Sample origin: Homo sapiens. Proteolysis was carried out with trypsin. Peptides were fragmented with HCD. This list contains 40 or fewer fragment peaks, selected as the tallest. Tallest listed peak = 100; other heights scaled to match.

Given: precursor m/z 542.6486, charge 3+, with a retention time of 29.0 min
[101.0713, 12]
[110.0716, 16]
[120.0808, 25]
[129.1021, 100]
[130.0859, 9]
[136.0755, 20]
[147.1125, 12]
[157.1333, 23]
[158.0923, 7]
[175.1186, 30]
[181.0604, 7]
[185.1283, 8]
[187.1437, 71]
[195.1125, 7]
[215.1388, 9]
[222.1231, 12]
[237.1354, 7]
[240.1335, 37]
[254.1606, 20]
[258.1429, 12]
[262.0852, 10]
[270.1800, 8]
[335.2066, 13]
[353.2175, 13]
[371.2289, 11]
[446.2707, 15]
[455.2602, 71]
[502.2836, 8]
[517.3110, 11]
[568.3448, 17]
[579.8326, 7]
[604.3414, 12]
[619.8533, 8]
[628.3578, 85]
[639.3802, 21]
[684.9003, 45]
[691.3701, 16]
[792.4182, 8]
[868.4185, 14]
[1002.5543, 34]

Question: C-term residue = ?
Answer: It is arginine (R).

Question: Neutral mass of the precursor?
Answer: 1624.924 Da [(m/z − 1.00728) × 3].

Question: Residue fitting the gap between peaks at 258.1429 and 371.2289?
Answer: The match is leucine or isoleucine (L/I): gap 113.0860, residue mass 113.0841.

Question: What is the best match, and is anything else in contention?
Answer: EKLPRPLTSSASAIR [confident, 99%]

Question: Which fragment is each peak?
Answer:
int. AI-CO: 157.1333
y1-NH3: 158.0923
y1: 175.1186
int. AI: 185.1283
int. LT-CO: 187.1437
int. LT: 215.1388
b2-H2O: 240.1335
int. PR: 254.1606
b2: 258.1429
b3-H2O: 353.2175
b3: 371.2289
y4: 446.2707
y5: 517.3110
y11²⁺: 579.8326
y6: 604.3414
y12²⁺: 628.3578
y13²⁺: 684.9003
y7: 691.3701
y8: 792.4182
y10: 1002.5543

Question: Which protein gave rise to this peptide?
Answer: PHD finger protein 14 (PHF14, O94880), residues 563 to 577.

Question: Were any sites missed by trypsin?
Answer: The missed-cleavage count is 1, with no cut after K2.

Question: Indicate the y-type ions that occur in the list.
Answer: y1, y4, y5, y6, y7, y8, y10, y11, y12 and y13.

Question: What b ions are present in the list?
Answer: b2 and b3.